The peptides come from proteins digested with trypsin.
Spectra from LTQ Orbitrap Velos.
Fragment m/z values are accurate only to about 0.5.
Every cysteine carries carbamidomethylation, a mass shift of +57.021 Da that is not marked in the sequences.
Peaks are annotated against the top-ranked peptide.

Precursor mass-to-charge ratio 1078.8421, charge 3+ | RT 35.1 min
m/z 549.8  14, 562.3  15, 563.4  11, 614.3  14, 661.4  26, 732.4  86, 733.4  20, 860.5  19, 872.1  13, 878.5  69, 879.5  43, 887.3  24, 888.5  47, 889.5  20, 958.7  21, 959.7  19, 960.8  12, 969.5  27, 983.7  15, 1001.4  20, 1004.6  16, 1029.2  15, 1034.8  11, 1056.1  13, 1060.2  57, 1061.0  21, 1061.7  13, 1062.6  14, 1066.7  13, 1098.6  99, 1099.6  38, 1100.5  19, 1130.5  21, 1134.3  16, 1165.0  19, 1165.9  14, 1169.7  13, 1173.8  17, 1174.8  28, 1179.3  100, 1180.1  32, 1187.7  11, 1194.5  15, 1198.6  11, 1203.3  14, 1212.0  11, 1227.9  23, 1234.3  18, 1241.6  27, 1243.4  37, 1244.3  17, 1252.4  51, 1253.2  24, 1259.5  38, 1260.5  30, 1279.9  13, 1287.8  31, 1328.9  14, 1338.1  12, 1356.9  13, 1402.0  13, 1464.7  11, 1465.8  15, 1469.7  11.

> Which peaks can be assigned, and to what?
mz,ion
562.3,y4
661.4,y5
732.4,y6
888.5,y8
1098.6,y10
549.8,y10++
614.3,y11++
1130.5,y19++
1179.3,y20++
878.5,b8
1004.6,b17++
1252.4,b22++
1287.8,b23++
1402.0,b25++
860.5,b8-H2O
1060.2,b18-H2O++
733.4,y6 13C
879.5,b8 13C
889.5,y8 13C
1099.6,y10 13C

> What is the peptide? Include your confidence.
STVFKTTIPEEEEEEEEEPIGVAVEEER
How sure: firm, 99%

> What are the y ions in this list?
y4, y5, y6, y8, y10, y11, y19 and y20.

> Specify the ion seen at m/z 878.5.
It is b8 at m/z 878.5: the first 8 residues (STVFKTTI), charge 1+.

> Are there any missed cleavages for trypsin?
1, namely after K5.

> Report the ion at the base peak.
Peak m/z 1179.3 -> y20++: the last 20 residues (PEEEEEEEEEPIGVAVEEER), charge 2+.